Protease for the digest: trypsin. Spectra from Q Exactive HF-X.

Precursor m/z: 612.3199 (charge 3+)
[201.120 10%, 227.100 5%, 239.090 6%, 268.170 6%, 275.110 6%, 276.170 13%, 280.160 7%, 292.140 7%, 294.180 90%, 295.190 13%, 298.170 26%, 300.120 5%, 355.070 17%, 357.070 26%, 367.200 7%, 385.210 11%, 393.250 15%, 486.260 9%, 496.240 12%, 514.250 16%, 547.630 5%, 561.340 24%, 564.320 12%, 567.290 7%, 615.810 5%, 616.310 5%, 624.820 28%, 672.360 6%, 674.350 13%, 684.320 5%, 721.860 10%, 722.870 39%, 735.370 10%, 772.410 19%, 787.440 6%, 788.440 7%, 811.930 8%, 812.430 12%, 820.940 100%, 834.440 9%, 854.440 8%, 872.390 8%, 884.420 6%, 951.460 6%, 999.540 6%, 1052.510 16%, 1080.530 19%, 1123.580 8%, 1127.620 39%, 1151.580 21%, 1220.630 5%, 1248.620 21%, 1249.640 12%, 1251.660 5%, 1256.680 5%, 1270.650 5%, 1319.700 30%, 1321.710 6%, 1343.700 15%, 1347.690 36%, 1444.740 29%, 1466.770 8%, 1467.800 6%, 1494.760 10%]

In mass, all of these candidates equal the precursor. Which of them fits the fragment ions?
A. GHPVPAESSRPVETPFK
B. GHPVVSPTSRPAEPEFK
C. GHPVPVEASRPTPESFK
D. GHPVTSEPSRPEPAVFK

Candidate D, GHPVTSEPSRPEPAVFK. b and y ions matched: 8 for A, 7 for B, 10 for C and 15 for D.

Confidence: 99%
Peak labels: 276.170 -> y2-18, 292.140 -> b3, 294.180 -> y2, 385.210 -> y7-18(2+), 393.250 -> y3, 514.250 -> PVTSE internal, 547.630 -> y15(3+), 561.340 -> y5, 564.320 -> y10(2+), 567.290 -> PSRPE internal, 672.360 -> y12(2+), 721.860 -> b14(2+), 722.870 -> y13(2+), 772.410 -> y14(2+), 787.440 -> y7, 811.930 -> y15-18(2+), 812.430 -> y15-17(2+), 820.940 -> y15(2+), 1127.620 -> y10, 1256.680 -> y11, 1343.700 -> y12, 1444.740 -> y13